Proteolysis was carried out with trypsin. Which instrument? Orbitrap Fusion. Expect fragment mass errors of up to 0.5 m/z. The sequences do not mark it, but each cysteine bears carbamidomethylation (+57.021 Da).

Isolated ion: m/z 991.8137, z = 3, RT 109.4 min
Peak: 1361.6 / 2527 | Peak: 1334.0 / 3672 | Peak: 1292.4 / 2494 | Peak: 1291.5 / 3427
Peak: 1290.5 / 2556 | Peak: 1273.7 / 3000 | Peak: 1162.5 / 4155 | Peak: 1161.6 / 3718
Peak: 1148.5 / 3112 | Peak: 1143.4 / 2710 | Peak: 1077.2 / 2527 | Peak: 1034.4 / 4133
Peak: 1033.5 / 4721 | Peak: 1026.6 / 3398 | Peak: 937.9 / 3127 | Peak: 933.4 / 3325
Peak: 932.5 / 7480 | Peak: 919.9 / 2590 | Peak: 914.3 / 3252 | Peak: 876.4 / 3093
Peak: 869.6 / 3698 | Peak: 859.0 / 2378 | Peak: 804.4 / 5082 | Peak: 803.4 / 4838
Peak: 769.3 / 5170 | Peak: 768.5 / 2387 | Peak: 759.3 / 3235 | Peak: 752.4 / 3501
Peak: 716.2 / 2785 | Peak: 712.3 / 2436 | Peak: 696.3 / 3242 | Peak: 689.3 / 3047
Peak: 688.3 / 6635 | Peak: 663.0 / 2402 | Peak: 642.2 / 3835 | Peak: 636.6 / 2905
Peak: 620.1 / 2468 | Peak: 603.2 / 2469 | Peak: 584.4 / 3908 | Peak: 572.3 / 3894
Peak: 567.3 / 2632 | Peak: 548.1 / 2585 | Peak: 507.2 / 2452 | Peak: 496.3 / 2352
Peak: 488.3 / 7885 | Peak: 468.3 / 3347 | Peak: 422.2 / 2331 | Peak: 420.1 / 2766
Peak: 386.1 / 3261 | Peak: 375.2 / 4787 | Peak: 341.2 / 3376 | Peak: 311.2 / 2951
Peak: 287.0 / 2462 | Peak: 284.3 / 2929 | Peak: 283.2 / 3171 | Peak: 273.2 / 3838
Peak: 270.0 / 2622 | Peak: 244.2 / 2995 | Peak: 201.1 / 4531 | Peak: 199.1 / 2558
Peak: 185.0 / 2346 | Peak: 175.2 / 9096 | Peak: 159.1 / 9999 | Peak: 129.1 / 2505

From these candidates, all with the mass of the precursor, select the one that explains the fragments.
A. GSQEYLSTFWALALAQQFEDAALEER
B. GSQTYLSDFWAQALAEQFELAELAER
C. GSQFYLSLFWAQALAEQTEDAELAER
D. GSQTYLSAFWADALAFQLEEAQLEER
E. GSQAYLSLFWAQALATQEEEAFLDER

Option C.

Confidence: 99%
Fragment matches:
immonium W 159.1
y(1) 175.2
y(4) 488.3
y(8) 932.5
y(6) 688.3
y(7) 803.4
y(3) 375.2
y(9) 1033.5
b(3) 273.2
y(10) 1161.6
y(8) isotope 933.4
b(6) 696.3
y(6) isotope 689.3
b(4) 420.1
b(20) 2+ or y(10)-H2O 1143.4
y(11) 1290.5
b(19)-H2O 2+ 1077.2
y(12) 1361.6